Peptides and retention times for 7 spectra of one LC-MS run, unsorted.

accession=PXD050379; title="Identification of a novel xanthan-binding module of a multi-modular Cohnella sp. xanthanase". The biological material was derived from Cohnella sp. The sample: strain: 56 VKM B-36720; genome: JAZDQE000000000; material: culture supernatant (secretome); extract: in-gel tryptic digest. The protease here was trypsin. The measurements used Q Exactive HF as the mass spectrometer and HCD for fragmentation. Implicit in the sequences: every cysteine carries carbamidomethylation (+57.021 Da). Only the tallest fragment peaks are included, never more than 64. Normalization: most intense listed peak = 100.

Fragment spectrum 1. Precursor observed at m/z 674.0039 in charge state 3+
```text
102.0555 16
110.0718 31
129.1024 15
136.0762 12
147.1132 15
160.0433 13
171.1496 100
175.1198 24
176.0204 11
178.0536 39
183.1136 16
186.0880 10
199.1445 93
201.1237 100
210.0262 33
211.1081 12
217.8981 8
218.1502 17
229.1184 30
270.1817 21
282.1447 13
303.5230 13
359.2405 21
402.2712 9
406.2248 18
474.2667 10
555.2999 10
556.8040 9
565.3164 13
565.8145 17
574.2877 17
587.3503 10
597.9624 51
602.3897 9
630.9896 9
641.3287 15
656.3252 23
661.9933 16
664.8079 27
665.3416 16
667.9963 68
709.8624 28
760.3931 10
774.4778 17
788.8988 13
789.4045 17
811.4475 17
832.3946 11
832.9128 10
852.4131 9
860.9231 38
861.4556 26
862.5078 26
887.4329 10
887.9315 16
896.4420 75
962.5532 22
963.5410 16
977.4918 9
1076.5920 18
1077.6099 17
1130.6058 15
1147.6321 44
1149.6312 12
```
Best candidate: EVAGSGTHGDLNAHSIDLAR [99%]
Peak annotations: 175.1198 y1, 359.2405 y3, 474.2667 y4, 587.3503 y5, 811.4475 y7, 406.2248 y7^2, 555.2999 y10^2, 641.3287 y12^2, 709.8624 y13^2, 760.3931 y14^2, 788.8988 y15^2, 860.9231 y17^2, 574.2877 y17^3, 896.4420 y18^2, 597.9624 y18^3, 630.9896 y19^3, 229.1184 b2, 887.9315 b18^2, 852.4131 y17-NH3^2, 887.4329 y18-H2O^2, 211.1081 b2-H2O, 282.1447 b3-H2O, 664.8079 b14-H2O^2, 102.0555 a1, 201.1237 a2, 667.9963 precursor-H2O^3, 186.0880 internal-NA, 110.0718 H immonium, 789.4045 y15^2 M+1
RT (min): 37.6

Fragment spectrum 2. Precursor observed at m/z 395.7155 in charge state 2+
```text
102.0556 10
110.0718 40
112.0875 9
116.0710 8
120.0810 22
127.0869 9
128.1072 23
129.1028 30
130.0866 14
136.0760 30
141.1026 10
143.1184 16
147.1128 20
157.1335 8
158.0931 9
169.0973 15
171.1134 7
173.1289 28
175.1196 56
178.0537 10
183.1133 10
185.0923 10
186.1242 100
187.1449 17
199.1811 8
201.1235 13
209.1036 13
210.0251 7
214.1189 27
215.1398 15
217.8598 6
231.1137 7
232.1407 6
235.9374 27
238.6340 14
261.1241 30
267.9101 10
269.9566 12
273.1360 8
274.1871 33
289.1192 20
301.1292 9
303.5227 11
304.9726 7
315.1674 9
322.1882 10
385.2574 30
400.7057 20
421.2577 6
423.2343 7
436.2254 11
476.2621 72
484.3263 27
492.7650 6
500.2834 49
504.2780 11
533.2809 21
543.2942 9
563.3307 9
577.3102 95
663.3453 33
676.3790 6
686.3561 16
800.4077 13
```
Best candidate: NVTPFGR [95%]
Peak annotations: 175.1196 y1, 232.1407 y2, 476.2621 y4, 238.6340 y4^2, 577.3102 y5, 676.3790 y6, 214.1189 b2, 315.1674 b3, 158.0931 y1-NH3, 186.1242 a2, 112.0875 R-NH3 immonium, 120.0810 F immonium
RT (min): 37.4

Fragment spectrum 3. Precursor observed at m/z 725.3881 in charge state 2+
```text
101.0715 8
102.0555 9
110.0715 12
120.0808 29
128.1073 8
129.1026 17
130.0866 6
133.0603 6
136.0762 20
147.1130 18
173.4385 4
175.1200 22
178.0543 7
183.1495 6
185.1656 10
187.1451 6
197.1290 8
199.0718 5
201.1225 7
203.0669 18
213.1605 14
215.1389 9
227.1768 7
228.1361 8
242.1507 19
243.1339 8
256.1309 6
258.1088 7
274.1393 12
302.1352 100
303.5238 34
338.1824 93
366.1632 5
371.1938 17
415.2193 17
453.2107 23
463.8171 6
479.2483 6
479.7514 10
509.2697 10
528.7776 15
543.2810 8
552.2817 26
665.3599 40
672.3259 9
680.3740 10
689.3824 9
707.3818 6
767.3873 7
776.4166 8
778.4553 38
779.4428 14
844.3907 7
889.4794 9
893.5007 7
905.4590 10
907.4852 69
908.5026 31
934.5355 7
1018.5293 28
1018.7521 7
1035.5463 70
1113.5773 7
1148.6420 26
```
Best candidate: SDVLQELIVDYR [99%]
Peak annotations: 175.1200 y1, 338.1824 y2, 453.2107 y3, 552.2817 y4, 665.3599 y5, 778.4553 y6, 907.4852 y7, 1035.5463 y8, 1148.6420 y9, 203.0669 b2, 302.1352 b3, 415.2193 b4, 543.2810 b5, 672.3259 b6, 889.4794 y7-H2O, 1018.5293 y8-NH3, 509.2697 y8-H2O^2, 767.3873 b7-H2O, 274.1393 a3, 185.1656 internal-VL-CO, 213.1605 internal-VL, 215.1389 internal-EL-CO, 227.1768 internal-LI, 242.1507 internal-LQ, 243.1339 internal-EL, 258.1088 internal-QE, 371.1938 internal-LQE, 101.0715 Q immonium, 102.0555 E immonium, 136.0762 Y immonium
RT (min): 60.7

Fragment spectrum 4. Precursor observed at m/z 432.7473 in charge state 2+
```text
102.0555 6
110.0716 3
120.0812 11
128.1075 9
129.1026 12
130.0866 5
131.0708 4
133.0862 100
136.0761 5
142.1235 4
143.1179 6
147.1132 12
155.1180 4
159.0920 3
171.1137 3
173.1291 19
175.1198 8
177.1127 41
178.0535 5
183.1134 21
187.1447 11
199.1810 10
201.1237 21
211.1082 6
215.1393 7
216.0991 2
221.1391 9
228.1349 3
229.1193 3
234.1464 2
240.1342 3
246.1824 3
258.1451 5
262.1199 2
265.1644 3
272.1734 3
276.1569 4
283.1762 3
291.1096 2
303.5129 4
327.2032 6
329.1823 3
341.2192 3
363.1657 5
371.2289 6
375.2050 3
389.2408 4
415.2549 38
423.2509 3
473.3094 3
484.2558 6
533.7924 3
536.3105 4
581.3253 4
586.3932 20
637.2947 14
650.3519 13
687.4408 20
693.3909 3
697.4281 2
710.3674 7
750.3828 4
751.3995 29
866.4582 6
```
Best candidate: ITNFLEK [99%]
Peak annotations: 147.1132 y1, 276.1569 y2, 389.2408 y3, 536.3105 y4, 650.3519 y5, 751.3995 y6, 215.1393 b2, 329.1823 b3, 129.1026 y1-H2O, 130.0866 y1-NH3, 258.1451 y2-H2O, 371.2289 y3-H2O, 187.1447 a2, 102.0555 E immonium, 120.0812 F immonium
RT (min): 43.1

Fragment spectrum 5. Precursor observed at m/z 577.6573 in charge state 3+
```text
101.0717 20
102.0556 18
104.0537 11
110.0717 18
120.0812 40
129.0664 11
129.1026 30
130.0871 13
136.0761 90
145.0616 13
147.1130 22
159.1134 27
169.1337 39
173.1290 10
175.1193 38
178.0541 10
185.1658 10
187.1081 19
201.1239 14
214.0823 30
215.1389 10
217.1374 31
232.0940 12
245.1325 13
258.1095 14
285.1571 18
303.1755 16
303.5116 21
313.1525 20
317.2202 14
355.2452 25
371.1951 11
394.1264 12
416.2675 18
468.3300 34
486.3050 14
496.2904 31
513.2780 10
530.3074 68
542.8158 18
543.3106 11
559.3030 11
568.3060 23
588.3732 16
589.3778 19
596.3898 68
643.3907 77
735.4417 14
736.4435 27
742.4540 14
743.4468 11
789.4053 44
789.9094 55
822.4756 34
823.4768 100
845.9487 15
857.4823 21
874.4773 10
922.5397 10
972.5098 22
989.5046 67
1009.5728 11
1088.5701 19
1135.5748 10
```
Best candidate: RVVLQYDDVINLQR [99%]
Peak annotations: 175.1193 y1, 303.1755 y2, 416.2675 y3, 530.3074 y4, 643.3907 y5, 742.4540 y6, 857.4823 y7, 972.5098 y8, 1135.5748 y9, 355.2452 b3, 468.3300 b4, 596.3898 b5, 874.4773 b7, 989.5046 b8, 1088.5701 b9, 513.2780 y4-NH3, 394.1264 internal-YDD, 101.0717 Q immonium, 136.0761 Y immonium
RT (min): 49.9

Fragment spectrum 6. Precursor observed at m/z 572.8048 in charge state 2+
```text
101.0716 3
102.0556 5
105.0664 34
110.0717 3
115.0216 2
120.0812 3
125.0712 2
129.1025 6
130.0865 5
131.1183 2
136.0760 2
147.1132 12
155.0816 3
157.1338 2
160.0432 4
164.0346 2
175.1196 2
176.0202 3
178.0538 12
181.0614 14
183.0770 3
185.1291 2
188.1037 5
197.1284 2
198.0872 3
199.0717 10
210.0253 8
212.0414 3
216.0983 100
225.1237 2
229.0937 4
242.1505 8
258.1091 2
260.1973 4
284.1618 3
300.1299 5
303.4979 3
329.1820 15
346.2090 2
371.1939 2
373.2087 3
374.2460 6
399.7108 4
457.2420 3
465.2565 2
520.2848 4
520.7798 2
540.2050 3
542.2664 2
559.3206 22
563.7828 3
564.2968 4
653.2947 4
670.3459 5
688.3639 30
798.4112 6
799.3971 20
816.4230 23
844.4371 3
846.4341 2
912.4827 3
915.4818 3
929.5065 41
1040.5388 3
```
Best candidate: SQLQEGQNIK [99%]
Peak annotations: 147.1132 y1, 260.1973 y2, 559.3206 y5, 688.3639 y6, 816.4230 y7, 929.5065 y8, 465.2565 y8^2, 216.0983 b2, 329.1820 b3, 457.2420 b4, 129.1025 y1-H2O, 130.0865 y1-NH3, 798.4112 y7-H2O, 799.3971 y7-NH3, 399.7108 y7-H2O^2, 912.4827 y8-NH3, 1040.5388 y9-NH3, 520.2848 y9-H2O^2, 198.0872 b2-H2O, 199.0717 b2-NH3, 188.1037 a2, 242.1505 internal-QL, 258.1091 internal-QE, 300.1299 internal-GQN, 371.1939 internal-LQE, 101.0716 Q immonium, 102.0556 E immonium
RT (min): 27.5

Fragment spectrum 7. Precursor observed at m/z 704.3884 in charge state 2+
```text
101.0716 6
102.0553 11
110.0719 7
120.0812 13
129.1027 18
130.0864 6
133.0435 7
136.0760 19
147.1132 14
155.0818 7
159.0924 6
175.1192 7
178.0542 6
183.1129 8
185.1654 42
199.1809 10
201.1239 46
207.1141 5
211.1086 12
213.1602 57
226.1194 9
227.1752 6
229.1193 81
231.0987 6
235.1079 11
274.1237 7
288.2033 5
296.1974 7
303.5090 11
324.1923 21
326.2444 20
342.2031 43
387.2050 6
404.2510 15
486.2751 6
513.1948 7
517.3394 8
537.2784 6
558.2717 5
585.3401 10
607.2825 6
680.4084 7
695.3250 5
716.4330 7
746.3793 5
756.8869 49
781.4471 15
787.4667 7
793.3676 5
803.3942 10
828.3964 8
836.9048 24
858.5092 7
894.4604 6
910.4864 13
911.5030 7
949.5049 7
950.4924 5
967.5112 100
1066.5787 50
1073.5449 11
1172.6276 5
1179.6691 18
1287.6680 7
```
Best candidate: EVIVGETYLGTVK [90%]
Peak annotations: 147.1132 y1, 404.2510 y4, 517.3394 y5, 781.4471 y7, 910.4864 y8, 967.5112 y9, 1066.5787 y10, 1179.6691 y11, 229.1193 b2, 342.2031 b3, 129.1027 y1-H2O, 130.0864 y1-NH3, 949.5049 y9-H2O, 950.4924 y9-NH3, 211.1086 b2-H2O, 324.1923 b3-H2O, 102.0553 a1, 201.1239 a2, 185.1654 internal-VI-CO, 213.1602 internal-VI, 231.0987 internal-ET, 136.0760 Y immonium
RT (min): 49.8